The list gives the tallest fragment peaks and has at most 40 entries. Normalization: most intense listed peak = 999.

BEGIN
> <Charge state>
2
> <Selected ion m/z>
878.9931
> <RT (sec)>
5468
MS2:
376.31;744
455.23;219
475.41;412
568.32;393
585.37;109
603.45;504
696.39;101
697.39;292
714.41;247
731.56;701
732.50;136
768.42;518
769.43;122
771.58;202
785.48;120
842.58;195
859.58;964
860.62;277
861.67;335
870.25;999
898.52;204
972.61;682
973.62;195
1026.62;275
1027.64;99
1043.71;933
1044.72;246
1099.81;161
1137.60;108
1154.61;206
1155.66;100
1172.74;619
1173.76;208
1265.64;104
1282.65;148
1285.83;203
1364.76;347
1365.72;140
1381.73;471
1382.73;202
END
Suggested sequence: QSQQLEALQQQVK[TMT6plex]
Confidence: very high, 99%
Mods: a TMT 6/10/11-plex tag on K13 | Calculated mass: 1755.9682 Da | Precursor mass error: +2.0 ppm | Bonds covered: 10 of 12 | Taxon: Homo sapiens | Order not shown by the fragments: Q1-S2
Peak labels: y1+ = 376.31 | y2+ = 475.41 | y3+ = 603.45 | y4+ = 731.56 | y5+ = 859.58 | y6+ = 972.61 | y7+ = 1043.71 | y8+ = 1172.74 | y9+ = 1285.83 | y11++ = 771.58 | b5+ = 585.37 | b6+ = 714.41 | b7+ = 785.48 | b8+ = 898.52 | b9+ = 1026.62 | b10+ = 1154.61 | b11+ = 1282.65 | b12+ = 1381.73 | y5-NH3+ = 842.58 | b4-NH3+ = 455.23 | b5-NH3+ = 568.32 | b6-H2O+ = 696.39 | b6-NH3+ = 697.39 | b7-NH3+ = 768.42 | b10-NH3+ = 1137.60 | b11-NH3+ = 1265.64 | b12-NH3+ = 1364.76 | prec-H2O++ = 870.25 | y4+ iso1 = 732.50 | b7-NH3+ iso1 = 769.43 | y5+ iso1 = 860.62 | y6+ iso1 = 973.62 | b9+ iso1 = 1027.64 | y7+ iso1 = 1044.72 | b10+ iso1 = 1155.66 | y8+ iso1 = 1173.76 | b12-NH3+ iso1 = 1365.72 | b12+ iso1 = 1382.73

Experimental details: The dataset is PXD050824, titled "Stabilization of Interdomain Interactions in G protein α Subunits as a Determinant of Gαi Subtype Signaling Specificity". The sample was prepared from Homo sapiens. The proteins had been digested by trypsin. The instrument in this experiment was Orbitrap Fusion; ions were fragmented by CID. Fragment m/z values are accurate only to about 0.5.